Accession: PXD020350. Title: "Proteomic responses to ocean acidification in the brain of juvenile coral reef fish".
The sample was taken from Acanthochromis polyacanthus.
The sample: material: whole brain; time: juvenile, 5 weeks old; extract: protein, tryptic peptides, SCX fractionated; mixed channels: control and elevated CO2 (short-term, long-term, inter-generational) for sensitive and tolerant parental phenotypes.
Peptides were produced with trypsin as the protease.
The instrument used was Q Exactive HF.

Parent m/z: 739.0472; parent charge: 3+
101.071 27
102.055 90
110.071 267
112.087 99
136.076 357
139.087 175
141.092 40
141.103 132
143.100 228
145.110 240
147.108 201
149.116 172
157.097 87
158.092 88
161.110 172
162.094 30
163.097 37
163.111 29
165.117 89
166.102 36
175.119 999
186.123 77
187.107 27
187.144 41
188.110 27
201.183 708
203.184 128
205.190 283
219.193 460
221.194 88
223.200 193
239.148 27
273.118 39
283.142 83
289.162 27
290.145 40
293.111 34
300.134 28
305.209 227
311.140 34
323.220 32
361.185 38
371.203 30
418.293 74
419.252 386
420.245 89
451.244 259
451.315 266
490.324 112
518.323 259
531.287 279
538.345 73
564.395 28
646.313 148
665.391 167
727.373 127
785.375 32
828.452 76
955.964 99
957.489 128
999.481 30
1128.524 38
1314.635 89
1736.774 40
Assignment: [iTRAQ8plex]-NVFYELEDVRDIQDR
Chance of being right: 99%
Chemical formula: C90[13C]7H151N26[15N]O32; Theoretical neutral mass: 2214.1224 Da; Matched intensity: 44%; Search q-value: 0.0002; Observed mass: 2214.120 Da; Residues whose order the peaks leave open: L6-D8, V9-R10, I12-Q13
Annotation:
mz,ion
175.12,y1 +R
290.15,y2 +D
531.29,y4 +IQ
646.31,y5 +D
451.24,y7++ +VR
419.25,b1 +[iTRAQ8plex]-N
518.32,b2 +V
665.39,b3 +F
828.45,b4 +Y
957.49,b5 +E
1314.64,b8 +LED
158.09,y1-NH3
273.12,y2-NH3
999.48,y8-NH3
1128.52,y9-NH3
490.32,a2
371.20,int. DVR
101.07,Imm-Q
102.06,Imm-E
112.09,Imm-R-NH3
136.08,Imm-Y
305.21,cleaved tag